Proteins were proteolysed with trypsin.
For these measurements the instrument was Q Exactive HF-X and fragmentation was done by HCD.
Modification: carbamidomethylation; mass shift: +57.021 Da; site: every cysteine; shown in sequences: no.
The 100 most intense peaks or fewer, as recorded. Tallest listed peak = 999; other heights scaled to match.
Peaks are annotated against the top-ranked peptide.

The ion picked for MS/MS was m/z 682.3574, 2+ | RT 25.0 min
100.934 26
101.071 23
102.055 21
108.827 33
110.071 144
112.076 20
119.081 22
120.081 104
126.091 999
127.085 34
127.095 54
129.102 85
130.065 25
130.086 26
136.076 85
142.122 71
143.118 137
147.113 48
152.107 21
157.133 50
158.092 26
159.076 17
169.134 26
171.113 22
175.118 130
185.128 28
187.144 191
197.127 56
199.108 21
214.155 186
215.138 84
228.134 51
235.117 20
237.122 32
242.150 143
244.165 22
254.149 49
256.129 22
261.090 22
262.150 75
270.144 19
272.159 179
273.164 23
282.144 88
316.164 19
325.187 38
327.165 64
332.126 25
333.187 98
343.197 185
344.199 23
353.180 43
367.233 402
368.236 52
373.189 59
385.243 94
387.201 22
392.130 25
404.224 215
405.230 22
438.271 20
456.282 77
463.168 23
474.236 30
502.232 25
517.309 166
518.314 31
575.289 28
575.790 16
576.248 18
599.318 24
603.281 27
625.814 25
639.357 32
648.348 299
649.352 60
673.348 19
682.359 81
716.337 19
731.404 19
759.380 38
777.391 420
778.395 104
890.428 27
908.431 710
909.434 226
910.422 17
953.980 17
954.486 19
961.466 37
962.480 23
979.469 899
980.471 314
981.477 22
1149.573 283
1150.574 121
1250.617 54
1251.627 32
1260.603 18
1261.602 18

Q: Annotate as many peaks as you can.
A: y1 +R (175.118); y2 +S (262.150); y3 +A (333.187); y4 +A (404.224); y5 +I (517.309); y6 +M (648.348); y7 +E (777.391); y8 +M (908.431); y9 +A (979.469); y10 +K(ac) (1149.573); y10++ (575.289); y11 +T (1250.617); y11++ (625.814); b2 +IT (215.138); b3 +K(ac) (385.243); b4 +A (456.282); y1-NH3 (158.092); y3-NH3 (316.164); y4-NH3 (387.201); y7-H2O (759.380); y8-H2O (890.428); y9-H2O (961.466); b2-H2O (197.127); b3-H2O (367.233); b4-H2O (438.271); a2 (187.144); precursor-H2O++ (673.348); precursor++ (682.359); internal IA-CO (157.133); internal AS (159.076); internal IA (185.128); internal K(ac)A-CO (214.155); internal K(ac)A (242.150); internal TK(ac)-CO (244.165); internal TK(ac)-H2O (254.149); internal ME (261.090); internal TK(ac) (272.159); internal TK(ac)A-H2O (325.187); internal AME (332.126); internal TK(ac)A (343.197); internal K(ac)AM (373.189); internal MEM (392.130); internal AMEM (463.168); internal TK(ac)AM (474.236); internal K(ac)AME (502.232); E immonium (102.055); K(ac)-NH3 immonium (126.091); K(ac) immonium (143.118); K(ac)-NH3 immonium 13C (127.095); internal TK(ac) 13C (273.164); internal TK(ac)A 13C (344.199); b3-H2O 13C (368.236); y4 13C (405.230); y5 13C (518.314); y10++ 13C (575.790); y6 13C (649.352); y7 13C (778.395); y8 13C (909.434); y9 13C (980.471); y9 13C2 (981.477); y10 13C (1150.574); y11 13C (1251.627)

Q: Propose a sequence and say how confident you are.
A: ITK(ac)AMEMIAASR
Match confidence: 0.99

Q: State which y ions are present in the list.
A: y1, y2, y3, y4, y5, y6, y7, y8, y9, y10 and y11.

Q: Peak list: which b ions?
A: b2, b3 and b4.

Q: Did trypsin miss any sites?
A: No site was missed.